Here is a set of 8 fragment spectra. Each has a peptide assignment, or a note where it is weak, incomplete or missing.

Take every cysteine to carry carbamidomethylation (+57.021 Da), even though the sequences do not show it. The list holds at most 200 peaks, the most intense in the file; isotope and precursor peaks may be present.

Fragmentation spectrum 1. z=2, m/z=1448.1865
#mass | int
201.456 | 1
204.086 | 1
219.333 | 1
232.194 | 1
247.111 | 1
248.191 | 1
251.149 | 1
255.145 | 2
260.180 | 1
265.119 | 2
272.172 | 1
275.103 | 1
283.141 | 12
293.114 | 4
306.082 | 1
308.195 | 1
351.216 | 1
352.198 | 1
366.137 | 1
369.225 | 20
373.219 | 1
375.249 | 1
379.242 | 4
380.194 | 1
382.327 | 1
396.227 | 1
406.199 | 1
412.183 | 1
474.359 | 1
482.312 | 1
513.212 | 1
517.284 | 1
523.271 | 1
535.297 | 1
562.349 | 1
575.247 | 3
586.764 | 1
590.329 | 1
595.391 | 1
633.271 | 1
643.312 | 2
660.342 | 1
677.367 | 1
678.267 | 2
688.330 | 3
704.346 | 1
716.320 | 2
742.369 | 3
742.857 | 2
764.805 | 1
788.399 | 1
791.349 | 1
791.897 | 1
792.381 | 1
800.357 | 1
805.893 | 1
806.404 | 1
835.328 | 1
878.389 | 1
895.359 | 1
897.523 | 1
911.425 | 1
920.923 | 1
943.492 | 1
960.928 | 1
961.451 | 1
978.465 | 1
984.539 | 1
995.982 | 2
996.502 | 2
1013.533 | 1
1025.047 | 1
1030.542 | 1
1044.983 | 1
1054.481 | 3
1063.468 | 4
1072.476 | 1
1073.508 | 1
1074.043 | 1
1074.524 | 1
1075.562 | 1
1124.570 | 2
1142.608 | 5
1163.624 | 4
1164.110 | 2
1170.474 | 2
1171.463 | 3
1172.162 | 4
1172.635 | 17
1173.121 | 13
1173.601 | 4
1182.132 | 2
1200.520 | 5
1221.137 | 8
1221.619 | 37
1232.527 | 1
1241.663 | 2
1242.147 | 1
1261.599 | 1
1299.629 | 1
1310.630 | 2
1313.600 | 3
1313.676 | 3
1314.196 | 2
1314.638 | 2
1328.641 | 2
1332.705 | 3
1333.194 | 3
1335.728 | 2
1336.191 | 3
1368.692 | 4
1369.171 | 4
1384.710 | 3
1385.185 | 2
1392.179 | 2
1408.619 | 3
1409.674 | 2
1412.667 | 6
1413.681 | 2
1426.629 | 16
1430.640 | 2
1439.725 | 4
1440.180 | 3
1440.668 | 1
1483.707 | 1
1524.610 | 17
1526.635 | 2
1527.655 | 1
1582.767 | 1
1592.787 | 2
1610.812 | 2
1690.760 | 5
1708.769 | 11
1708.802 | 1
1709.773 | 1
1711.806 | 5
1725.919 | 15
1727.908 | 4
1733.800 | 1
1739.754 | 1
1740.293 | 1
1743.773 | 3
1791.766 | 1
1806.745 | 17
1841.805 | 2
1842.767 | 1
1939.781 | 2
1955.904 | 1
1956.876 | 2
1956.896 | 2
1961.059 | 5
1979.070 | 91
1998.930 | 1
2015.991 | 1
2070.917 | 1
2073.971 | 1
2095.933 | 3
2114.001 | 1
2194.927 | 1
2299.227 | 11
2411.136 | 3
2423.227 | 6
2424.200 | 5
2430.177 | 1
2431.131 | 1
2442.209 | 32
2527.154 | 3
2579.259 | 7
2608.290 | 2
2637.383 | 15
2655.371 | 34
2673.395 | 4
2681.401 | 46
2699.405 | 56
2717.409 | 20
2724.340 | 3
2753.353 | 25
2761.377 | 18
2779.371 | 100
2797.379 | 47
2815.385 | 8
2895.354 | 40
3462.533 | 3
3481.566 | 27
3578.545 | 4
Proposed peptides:
* T[Phospho]VSSPPTS[Phospho]PRPGSAATVSASTSNIIPPR, uncertain
* TVSS[Phospho]PPTS[Phospho]PRPGSAATVSASTSNIIPPR, outside chance
* TVS[Phospho]SPPTS[Phospho]PRPGSAATVSASTSNIIPPR, outside chance
Species: Homo sapiens
Labelled peaks (first sequence):
  1979.07 y20
  2895.35 precursor
  369.23 y3
  1725.92 y18
  1221.14 y24²⁺
  2423.23 y24-H2O
  1961.06 y20-H2O
  1142.61 y11
  2424.20 y24-NH3
  2527.15 b25
  1313.60 b13-H3PO4
  1170.47 b10
  255.15 y2-NH3
  1241.66 y12
  1072.48 b10-H3PO4
  482.31 y4
  1299.63 y26-NH3²⁺
  352.20 y3-NH3
  351.22 y3-H2O
  1044.98 b22-H3PO4²⁺
  595.39 y5
  272.17 y2
  897.52 y8
  984.54 y9

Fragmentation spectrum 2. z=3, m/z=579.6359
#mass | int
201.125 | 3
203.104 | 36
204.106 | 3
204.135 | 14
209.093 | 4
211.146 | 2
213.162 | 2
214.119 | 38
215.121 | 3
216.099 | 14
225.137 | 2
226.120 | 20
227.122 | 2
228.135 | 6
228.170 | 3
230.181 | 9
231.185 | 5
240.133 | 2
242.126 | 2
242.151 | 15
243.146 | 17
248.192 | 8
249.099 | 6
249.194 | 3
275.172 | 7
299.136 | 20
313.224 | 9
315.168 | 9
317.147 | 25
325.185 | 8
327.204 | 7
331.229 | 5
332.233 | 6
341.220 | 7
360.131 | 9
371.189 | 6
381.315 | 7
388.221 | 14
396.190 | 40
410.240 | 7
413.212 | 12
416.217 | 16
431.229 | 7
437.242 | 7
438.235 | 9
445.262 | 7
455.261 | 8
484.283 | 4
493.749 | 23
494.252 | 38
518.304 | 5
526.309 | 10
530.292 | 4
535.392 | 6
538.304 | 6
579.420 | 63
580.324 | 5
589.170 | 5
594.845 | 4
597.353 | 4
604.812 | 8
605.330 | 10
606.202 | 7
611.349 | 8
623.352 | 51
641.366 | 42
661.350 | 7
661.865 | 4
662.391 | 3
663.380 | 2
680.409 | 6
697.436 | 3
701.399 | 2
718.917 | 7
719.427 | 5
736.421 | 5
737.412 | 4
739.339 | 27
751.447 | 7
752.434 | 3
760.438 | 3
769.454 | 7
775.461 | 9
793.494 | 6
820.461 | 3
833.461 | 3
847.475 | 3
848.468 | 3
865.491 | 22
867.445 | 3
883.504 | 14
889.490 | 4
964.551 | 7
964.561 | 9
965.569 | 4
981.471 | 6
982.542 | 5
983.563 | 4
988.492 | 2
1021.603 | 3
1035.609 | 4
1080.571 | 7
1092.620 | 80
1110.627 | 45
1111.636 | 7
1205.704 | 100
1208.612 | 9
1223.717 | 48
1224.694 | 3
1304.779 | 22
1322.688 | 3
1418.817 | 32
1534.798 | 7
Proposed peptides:
* TTNVLGAVNKPLS[Phospho]SAGK, favoured
* TTNVLGAVNKPLSS[Phospho]AGK, outside chance
Species: Homo sapiens
Labelled peaks (first sequence):
  1223.72 y13-H3PO4
  1110.63 y12-H3PO4
  641.37 y7-H3PO4
  203.10 b2
  739.34 y7
  317.15 b3
  299.14 b3-H2O
  416.22 b4
  242.15 internal-LGA
  883.50 y9-H3PO4
  216.10 internal-SAG
  388.22 a4
  204.14 y2
  315.17 internal-TNV
  1208.61 y12
  604.81 y12²⁺
  1111.64 y12-H3PO4 M+1
  661.35 y13²⁺
  769.45 y8-H3PO4
  275.17 y3
  431.23 y5-H3PO4
  1080.57 y10
  327.20 internal-NVL
  341.22 internal-VLGA
  1534.80 y15
  718.92 y15-H3PO4²⁺
  228.14 internal-GAV
  981.47 y9
  867.45 y8
  204.11 b2 M+1

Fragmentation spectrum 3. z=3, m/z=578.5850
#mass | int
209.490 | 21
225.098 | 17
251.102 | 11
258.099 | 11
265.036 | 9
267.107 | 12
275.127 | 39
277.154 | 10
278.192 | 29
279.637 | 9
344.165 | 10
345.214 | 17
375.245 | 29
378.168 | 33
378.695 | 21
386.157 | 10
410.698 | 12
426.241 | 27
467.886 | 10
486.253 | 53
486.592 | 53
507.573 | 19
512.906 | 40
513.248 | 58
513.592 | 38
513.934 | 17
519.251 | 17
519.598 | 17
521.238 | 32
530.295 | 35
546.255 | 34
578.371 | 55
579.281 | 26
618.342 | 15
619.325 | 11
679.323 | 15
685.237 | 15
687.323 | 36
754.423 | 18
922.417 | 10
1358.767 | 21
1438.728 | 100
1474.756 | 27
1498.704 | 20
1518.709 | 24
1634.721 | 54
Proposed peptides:
* HHESIT[Phospho]PPSRS[Phospho]PTK, uncertain
* HHES[Phospho]ITPPSRS[Phospho]PTK, outside chance
* HHESIT[Phospho]PPS[Phospho]RSPTK, outside chance
Species: Homo sapiens
Labelled peaks (first sequence):
  275.13 b2
  687.32 b6-H3PO4
  426.24 y8-H3PO4²⁺
  1498.70 y13-H3PO4
  754.42 y7-H3PO4
  345.21 y3
  344.17 b6-H3PO4²⁺
  386.16 b3-H2O

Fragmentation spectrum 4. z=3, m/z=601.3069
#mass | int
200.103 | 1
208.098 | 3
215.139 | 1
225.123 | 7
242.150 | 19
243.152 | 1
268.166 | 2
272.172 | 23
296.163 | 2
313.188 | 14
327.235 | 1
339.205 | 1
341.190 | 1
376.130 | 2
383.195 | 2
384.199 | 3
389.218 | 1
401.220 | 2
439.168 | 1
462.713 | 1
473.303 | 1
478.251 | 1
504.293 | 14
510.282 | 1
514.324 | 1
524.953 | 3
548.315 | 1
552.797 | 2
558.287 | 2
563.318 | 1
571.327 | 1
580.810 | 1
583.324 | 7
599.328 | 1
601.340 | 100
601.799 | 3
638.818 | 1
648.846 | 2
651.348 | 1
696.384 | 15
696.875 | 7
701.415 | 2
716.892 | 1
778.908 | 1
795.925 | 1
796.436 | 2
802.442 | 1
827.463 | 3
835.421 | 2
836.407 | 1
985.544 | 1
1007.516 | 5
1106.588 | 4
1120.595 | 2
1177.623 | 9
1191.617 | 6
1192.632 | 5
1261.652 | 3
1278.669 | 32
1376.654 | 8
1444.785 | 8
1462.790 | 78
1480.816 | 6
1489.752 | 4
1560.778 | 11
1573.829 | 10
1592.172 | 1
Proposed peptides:
* LQAITASSANLRHS[Phospho]PR, secure
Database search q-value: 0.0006
Species: Homo sapiens
Stretches of unproven order: L1-Q2, T5-H13, P15-R16
Labelled peaks:
  1462.79 y14-H3PO4
  1278.67 y12-H3PO4
  272.17 y2
  242.15 b2
  696.38 y13-H3PO4²⁺
  313.19 b3
  1560.78 y14
  1177.62 y11-H3PO4
  1376.65 y12
  225.12 b2-NH3
  1489.75 y13
  1106.59 y10-H3PO4
  296.16 b3-NH3
  243.15 b2 M+1
  836.41 y15-NH3²⁺
  510.28 b5-NH3
  478.25 y4-H3PO4
  341.19 y3-H3PO4
  795.93 y15-H3PO4²⁺
  200.10 internal-QA
  439.17 y3
  716.89 b14-H3PO4²⁺
  215.14 internal-IT

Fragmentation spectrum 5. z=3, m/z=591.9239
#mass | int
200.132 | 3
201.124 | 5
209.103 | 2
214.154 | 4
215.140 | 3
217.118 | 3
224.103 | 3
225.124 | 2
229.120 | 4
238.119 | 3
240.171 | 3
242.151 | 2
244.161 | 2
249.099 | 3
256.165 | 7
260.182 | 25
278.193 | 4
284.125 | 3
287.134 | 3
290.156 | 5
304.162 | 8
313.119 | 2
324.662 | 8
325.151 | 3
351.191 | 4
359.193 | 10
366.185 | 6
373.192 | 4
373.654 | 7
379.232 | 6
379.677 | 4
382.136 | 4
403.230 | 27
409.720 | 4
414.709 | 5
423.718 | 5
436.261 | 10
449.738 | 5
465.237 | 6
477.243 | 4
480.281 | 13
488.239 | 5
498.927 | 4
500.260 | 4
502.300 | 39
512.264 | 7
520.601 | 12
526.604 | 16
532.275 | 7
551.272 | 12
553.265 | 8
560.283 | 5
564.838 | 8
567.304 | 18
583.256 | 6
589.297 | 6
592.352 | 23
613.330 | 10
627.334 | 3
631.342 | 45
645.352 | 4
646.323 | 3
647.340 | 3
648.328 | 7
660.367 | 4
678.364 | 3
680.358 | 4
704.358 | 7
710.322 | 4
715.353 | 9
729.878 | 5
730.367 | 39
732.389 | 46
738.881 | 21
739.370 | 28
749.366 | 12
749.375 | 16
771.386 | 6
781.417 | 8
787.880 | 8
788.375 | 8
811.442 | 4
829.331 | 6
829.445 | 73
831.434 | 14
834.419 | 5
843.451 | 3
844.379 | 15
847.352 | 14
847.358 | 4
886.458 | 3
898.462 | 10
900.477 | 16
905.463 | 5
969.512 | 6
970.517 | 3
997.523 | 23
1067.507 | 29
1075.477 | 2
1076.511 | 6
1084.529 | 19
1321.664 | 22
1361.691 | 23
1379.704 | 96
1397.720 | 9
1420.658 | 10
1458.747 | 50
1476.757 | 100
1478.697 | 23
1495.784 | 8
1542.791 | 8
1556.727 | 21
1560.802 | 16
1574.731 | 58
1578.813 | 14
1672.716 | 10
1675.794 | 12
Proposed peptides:
* T[Phospho]PGSRQAS[Phospho]PTEVVER, probable
* TPGS[Phospho]RQAS[Phospho]PTEVVER, outside chance
Species: Homo sapiens
Stretches of unproven order: T1-S8, E14-R15
Labelled peaks (first sequence):
  829.45 y7
  1574.73 y14-H2O
  732.39 y6
  631.34 y5
  502.30 y4
  403.23 y3
  847.35 b8-H3PO4
  1420.66 y12-H2O
  898.46 y8-H3PO4
  613.33 y5-H2O
  1397.72 y13-H3PO4
  304.16 y2
  449.74 y8-H3PO4²⁺
  627.33 y11-H3PO4²⁺
  325.15 b4-H3PO4
  287.13 y2-NH3
  238.12 b3-H3PO4

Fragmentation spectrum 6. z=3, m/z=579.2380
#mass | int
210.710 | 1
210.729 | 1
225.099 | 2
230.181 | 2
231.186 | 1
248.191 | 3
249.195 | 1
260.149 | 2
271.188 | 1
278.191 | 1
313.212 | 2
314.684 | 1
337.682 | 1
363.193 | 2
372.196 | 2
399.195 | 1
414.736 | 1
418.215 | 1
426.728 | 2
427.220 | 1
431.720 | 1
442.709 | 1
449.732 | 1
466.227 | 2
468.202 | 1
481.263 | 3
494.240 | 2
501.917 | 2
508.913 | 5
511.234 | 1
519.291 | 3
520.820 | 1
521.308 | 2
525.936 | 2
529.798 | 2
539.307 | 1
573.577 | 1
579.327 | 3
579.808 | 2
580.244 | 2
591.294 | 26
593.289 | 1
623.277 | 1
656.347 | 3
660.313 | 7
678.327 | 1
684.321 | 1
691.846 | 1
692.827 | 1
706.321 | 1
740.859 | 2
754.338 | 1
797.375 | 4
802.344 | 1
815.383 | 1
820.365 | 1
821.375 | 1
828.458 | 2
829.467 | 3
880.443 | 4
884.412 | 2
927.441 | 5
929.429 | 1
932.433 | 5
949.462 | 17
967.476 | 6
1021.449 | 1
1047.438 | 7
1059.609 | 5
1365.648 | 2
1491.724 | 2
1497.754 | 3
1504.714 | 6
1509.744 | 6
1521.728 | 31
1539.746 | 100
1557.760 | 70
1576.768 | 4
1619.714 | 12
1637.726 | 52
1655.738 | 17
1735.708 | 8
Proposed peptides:
* RRHS[Phospho]HSHS[Phospho]PMSTR, favoured
* RRHS[Phospho]HS[Phospho]HSPMSTR, outside chance
Species: Homo sapiens
Labelled peaks (first sequence):
  591.29 y5
  1735.71 precursor
  1047.44 b8-H3PO4
  660.31 y6-H3PO4
  880.44 b7-H3PO4
  797.38 y7-H3PO4
  656.35 b5-H3PO4
  519.29 b4-H3PO4
  260.15 b4-H3PO4²⁺
  372.20 b6-H3PO4²⁺
  494.24 y4
  313.21 b2
  363.19 y3
  884.41 y8-H3PO4
  511.23 y9-H3PO4²⁺
  442.71 y8-H3PO4²⁺
  1021.45 y9-H3PO4
  399.20 y7-H3PO4²⁺
  754.34 b5

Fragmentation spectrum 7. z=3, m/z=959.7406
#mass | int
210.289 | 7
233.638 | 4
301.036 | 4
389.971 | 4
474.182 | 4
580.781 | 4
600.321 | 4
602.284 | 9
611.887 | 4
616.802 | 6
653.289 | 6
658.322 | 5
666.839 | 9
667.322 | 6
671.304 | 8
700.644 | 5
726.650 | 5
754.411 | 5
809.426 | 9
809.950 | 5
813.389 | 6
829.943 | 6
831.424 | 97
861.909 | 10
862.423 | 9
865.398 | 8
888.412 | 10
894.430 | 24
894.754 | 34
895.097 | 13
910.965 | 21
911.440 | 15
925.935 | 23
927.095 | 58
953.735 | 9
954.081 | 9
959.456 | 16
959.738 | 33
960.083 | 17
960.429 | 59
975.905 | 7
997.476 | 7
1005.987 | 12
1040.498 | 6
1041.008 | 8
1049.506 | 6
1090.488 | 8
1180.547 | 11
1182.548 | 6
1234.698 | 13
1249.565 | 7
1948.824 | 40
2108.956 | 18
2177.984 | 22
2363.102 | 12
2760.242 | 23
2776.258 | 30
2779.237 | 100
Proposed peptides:
* ADTEGKS[Phospho]PSHSSSNRPFT[Phospho]PPTSTGGSK, outside chance
* ADTEGKS[Phospho]PSHS[Phospho]SSNRPFTPPTSTGGSK, outside chance
* ADTEGKS[Phospho]PS[Phospho]HSSSNRPFTPPTSTGGSK, outside chance
* ADTEGKS[Phospho]PSHSSS[Phospho]NRPFTPPTSTGGSK, outside chance
Labelled peaks (first sequence):
  831.42 y9
  927.10 precursor-H3PO4³⁺
  1948.82 b18-H3PO4
  959.74 precursor³⁺
  2177.98 y21-H3PO4
  2108.96 y20
  2363.10 y23-H3PO4
  1005.99 y20-H3PO4²⁺
  602.28 b6
  953.74 precursor-H2O³⁺
  671.30 b7-H3PO4
  474.18 b5

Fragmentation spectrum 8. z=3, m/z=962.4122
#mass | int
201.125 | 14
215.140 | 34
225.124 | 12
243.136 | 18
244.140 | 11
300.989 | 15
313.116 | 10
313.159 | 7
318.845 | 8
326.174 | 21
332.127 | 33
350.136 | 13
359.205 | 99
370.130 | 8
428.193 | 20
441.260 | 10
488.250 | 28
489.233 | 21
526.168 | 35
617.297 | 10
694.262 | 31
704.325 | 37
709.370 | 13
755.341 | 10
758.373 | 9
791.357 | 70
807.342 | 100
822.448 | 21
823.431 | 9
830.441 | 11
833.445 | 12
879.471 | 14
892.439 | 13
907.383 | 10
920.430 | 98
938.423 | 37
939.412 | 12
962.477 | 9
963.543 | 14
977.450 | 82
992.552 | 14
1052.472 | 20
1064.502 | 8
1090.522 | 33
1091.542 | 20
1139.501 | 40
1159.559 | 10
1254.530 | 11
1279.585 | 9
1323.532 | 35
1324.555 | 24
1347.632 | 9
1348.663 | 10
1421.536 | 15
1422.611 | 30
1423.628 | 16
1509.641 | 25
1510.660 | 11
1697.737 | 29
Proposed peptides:
* RS[Phospho]SDPALIGLSTSVS[Phospho]DSNFSSEEPSR, uncertain
* RSS[Phospho]DPALIGLSTSVS[Phospho]DSNFSSEEPSR, uncertain
Species: Homo sapiens
Labelled peaks (first sequence):
  807.34 b7
  359.21 y3
  920.43 b8
  977.45 b9
  791.36 y7
  1139.50 y10
  704.33 y6
  938.42 y8
  526.17 b4
  1090.52 b10
  694.26 b6
  1422.61 y13-H3PO4
  1697.74 y16-H3PO4
  488.25 y4
  1509.64 y14-H3PO4
  822.45 b8-H3PO4
  489.23 b9²⁺
  428.19 b4-H3PO4
  1052.47 y9
  1421.54 y12
  201.13 internal-LS
  879.47 b9-H3PO4
  992.55 b10-H3PO4
  892.44 a8
  709.37 b7-H3PO4
  244.14 y2-H2O
  1254.53 y11
  1159.56 b11-H2O
  617.30 y5
  1347.63 b13-H2O
  313.16 b3-H3PO4

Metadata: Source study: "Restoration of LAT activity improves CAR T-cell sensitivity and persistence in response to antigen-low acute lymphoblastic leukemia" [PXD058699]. The sample is from Homo sapiens. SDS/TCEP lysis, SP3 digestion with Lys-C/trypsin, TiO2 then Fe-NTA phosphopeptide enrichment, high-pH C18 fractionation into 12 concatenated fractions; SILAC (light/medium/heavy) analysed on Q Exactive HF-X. Proteins were proteolysed with trypsin. Run on Q Exactive HF-X. These are deconvoluted peaks, so an ion of higher charge, the precursor included, can appear at its 1+ m/z.